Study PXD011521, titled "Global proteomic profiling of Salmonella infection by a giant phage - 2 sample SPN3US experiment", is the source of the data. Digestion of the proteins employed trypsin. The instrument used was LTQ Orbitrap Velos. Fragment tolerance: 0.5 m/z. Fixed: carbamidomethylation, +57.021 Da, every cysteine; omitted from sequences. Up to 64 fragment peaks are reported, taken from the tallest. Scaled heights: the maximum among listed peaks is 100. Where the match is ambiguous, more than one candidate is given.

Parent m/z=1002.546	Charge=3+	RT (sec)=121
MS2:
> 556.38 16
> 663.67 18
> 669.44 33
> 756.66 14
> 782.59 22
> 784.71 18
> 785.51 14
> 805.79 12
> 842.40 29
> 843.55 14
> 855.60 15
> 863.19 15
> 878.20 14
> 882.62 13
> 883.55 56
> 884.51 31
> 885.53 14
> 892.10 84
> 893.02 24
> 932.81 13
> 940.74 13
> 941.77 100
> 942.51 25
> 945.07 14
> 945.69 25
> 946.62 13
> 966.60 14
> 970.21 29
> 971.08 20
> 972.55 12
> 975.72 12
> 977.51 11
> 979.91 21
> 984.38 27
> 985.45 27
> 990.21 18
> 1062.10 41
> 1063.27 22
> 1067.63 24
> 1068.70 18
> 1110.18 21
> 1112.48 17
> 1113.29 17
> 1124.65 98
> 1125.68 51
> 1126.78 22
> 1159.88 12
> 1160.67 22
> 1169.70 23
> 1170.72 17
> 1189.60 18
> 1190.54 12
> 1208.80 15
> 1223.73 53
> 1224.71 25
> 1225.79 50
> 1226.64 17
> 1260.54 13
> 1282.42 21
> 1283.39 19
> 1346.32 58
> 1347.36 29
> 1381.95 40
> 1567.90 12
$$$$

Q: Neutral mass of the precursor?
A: 3004.616 Da [(m/z − 1.00728) × 3].

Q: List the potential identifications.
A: TAPDGQHGVNLVHLEDVVGAITLLLQAPK
Conf.: 0.99

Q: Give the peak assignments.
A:
y5 556.38
y6 669.44
y7 782.59
b16^2 842.40
y8 883.55
y8 13C 884.51
b17^2 892.10
b18^2 941.77
b19^2 970.21
b10 977.51
b21^2 1062.10
y10 1067.63
y10 13C 1068.70
b22^2 1112.48
y11 1124.65
y11 13C 1125.68
b12 1189.60
b12 13C 1190.54
y12 1223.73
y12 13C 1224.71
b24^2 1225.79
b26^2 1346.32
b27^2 1381.95

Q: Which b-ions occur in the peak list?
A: b10, b12, b16, b17, b18, b19, b21, b22, b24, b26 and b27.

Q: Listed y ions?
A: y5, y6, y7, y8, y10, y11 and y12.